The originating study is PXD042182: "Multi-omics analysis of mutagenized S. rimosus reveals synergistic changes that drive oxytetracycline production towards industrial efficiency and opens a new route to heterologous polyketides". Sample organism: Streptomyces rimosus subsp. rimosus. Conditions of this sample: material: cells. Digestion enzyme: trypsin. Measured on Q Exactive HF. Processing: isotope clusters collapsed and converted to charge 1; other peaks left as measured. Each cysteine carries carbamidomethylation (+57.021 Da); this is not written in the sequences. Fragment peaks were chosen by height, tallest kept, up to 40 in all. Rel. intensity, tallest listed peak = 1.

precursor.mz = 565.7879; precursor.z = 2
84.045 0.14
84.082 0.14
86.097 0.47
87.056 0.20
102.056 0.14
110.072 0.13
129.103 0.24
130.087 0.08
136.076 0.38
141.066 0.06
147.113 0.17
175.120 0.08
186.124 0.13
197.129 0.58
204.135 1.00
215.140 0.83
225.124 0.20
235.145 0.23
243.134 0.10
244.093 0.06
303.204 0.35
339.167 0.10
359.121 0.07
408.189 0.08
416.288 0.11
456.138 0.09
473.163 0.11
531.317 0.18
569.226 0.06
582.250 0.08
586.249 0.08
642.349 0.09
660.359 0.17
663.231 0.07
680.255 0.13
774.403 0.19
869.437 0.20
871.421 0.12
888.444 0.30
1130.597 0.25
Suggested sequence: ELNNEDLVGK (prob. 99%)
Modified residues: none; Error: -0.2 ppm; Protein match: Large ribosomal subunit protein uL29 (rpmC, A0ABY3Z557); Neutral mass: 1129.561 Da
Peaks accounted for:
* 147.113 = y1
* 204.135 = y2
* 303.204 = y3
* 416.288 = y4
* 531.317 = y5
* 660.359 = y6
* 774.403 = y7
* 888.444 = y8
* 243.134 = b2
* 129.103 = y1-H2O
* 130.087 = y1-NH3
* 186.124 = y2-H2O
* 642.349 = y6-H2O
* 871.421 = y8-NH3
* 225.124 = b2-H2O
* 339.167 = b3-H2O
* 582.250 = b5-H2O
* 102.056 = a1
* 215.140 = a2
* 244.093 = internal NE
* 359.121 = internal NED
* 473.163 = internal NNED
* 84.045 = imm(E-H2O)
* 84.082 = imm(K-NH3)
* 86.097 = imm(L/I)
* 87.056 = imm(N)